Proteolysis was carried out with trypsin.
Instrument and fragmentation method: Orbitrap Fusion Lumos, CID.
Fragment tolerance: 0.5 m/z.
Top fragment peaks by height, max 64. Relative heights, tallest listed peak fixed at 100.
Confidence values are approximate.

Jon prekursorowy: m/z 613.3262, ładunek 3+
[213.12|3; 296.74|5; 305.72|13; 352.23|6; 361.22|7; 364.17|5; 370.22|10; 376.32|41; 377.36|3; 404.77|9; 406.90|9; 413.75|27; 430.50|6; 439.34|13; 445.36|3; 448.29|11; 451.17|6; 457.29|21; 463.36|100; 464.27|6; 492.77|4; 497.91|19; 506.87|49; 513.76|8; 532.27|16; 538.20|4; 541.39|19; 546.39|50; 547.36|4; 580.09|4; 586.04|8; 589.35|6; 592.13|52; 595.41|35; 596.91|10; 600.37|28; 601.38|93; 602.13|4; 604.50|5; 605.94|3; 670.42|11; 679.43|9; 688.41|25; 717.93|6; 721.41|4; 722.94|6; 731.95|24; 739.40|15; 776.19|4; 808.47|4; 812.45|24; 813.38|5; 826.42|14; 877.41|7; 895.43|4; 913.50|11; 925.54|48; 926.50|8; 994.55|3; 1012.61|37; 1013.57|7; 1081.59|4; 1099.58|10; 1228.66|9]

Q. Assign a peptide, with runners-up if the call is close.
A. [+229.1629]-LEQPDLSSEM[+15.9949]SK[+229.1629] (confidence 99%)

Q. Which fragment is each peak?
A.
305.72,y3^2
370.22,y4^2
376.32,y1
377.36,y1+i
406.90,b5^2
413.75,y5^2
445.36,y2-H2O
448.29,y6-H2O^2
457.29,y6^2
463.36,y2
464.27,y2+i
497.91,b7-H2O^2
506.87,b7^2
513.76,y7^2
541.39,b8-H2O^2
600.37,b3
605.94,b9-H2O^2
679.43,b4-H2O or b10-H2O^2
688.41,b10^2
721.41,y4-H2O
722.94,b11-H2O^2
731.95,b11^2
739.40,y4
808.47,y5-H2O
812.45,b5
813.38,b5+i
826.42,y5
895.43,y6-H2O
913.50,y6
925.54,b6
926.50,b6+i
994.55,b7-H2O
1012.61,b7
1013.57,b7+i
1081.59,b8-H2O
1099.58,b8
1228.66,b9

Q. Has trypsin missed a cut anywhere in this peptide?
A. There are none.

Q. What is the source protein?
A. General transcription factor 3C polypeptide 2 (GTF3C2, Q8WUA4), residues 79 to 90.